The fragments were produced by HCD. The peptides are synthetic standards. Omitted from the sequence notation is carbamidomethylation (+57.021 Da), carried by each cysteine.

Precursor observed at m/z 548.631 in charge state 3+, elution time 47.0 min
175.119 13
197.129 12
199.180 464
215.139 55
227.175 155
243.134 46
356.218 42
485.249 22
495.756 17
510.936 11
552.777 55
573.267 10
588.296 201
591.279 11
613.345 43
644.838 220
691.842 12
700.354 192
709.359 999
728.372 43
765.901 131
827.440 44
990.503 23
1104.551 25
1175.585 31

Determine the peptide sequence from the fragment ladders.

The precursor at m/z 548.631, charge 3+, has a neutral mass of 1642.871 Da.

The y-ion series, read from the C-terminus, with a start of 19.018 (water plus a proton):
y1 175.119: +156.101 = R
y3 485.249: +310.130 = a gap that fits F + Y (order open)
y4 613.345: +128.096 = K
y5 728.372: +115.027 = D
y6 827.440: +99.068 = V
y7 990.503: +163.063 = Y
y8 1104.551: +114.048 = N
y9 1175.585: +71.034 = A
Final y -> MH+: 468.29 = a gap that this step does not resolve

The b ions, taken from the N-terminus, build up from a proton (1.007):
b2 227.175: +226.168 = tentatively L/I + L/I
b3 356.218: +129.043 = E

Joining the ladders at b 356.218 and y 1175.585: 113.08 = L/I

Result: (226.168 Da)ELANYVDK(310.130 Da)R, incomplete where a mass is shown. L stands for leucine or isoleucine, which have the same mass.

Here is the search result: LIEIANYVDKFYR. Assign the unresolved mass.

226.168 = LI (calculated 226.168)
310.130 = FY (calculated 310.132)
Total: 1642.872 Da calculated, 1642.871 Da from the precursor.

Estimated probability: 99%
Labelled peaks: 175.119 -> y1, 199.180 -> a2, 215.139 -> int. IE-CO, 227.175 -> b2, 243.134 -> int. IE, 356.218 -> b3, 485.249 -> y3, 495.756 -> y7(2+), 510.936 -> y12(3+), 552.777 -> y8(2+), 588.296 -> y9(2+), 613.345 -> y4, 644.838 -> y10(2+), 700.354 -> y11-H2O(2+), 709.359 -> y11(2+), 728.372 -> y5, 765.901 -> y12(2+), 827.440 -> y6, 990.503 -> y7, 1104.551 -> y8, 1175.585 -> y9